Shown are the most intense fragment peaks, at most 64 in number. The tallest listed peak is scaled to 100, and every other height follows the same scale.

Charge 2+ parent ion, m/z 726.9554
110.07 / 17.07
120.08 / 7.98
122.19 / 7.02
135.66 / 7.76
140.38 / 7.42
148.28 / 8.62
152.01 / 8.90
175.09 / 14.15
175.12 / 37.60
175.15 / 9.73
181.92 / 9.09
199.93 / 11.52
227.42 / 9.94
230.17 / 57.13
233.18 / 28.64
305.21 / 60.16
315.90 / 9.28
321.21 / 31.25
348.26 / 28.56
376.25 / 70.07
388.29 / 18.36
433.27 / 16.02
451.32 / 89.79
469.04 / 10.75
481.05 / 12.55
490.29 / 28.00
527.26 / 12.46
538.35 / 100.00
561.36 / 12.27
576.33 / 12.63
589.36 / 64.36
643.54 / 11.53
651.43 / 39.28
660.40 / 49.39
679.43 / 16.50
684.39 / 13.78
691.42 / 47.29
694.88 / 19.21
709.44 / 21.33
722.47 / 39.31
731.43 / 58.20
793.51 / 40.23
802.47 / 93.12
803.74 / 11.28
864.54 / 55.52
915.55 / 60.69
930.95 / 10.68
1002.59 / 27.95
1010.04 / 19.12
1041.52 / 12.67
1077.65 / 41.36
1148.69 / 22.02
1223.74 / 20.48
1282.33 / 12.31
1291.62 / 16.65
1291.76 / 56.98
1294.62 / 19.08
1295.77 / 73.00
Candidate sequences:
1. (+304.21)-AGGVAAAISK(+304.21) [99%]
Modifications: a TMTpro tag on the N-terminus and a TMTpro tag on K10 | Chemical formula: C52[13C]14H115N13[15N]4O18 | Monoisotopic mass: 1451.8957 Da | Precursor error: +0.4 ppm | Matched intensity: 56% | Bonds covered: 9 of 9 | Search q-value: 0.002 | Protein: ADP/ATP translocase 2 (Slc25a5, P51881) | Position in protein: 14-23 | Order taken from the database: none
Marked peaks:
m/z 451.32: y1
m/z 538.35: y2
m/z 651.43: y3
m/z 722.47: y4
m/z 793.51: y5
m/z 864.54: y6
m/z 1077.65: y9
m/z 376.25: b1
m/z 433.27: b2
m/z 490.29: b3
m/z 589.36: b4
m/z 660.40: b5
m/z 731.43: b6
m/z 802.47: b7
m/z 915.55: b8
m/z 1002.59: b9
m/z 348.26: a1
m/z 561.36: a4
m/z 305.21: cleaved tag

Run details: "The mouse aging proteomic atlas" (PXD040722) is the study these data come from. Sample species: Mus musculus. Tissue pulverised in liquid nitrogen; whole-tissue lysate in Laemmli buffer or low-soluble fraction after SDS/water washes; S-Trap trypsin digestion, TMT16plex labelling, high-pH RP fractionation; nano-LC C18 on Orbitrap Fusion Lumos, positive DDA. The sample: strain: C57BL/6J; genotype: wild type; mixed in run: ages 6, 15, 24 and 30 months. Proteins were proteolysed with trypsin. The experiment used Orbitrap Fusion Lumos as its mass spectrometer.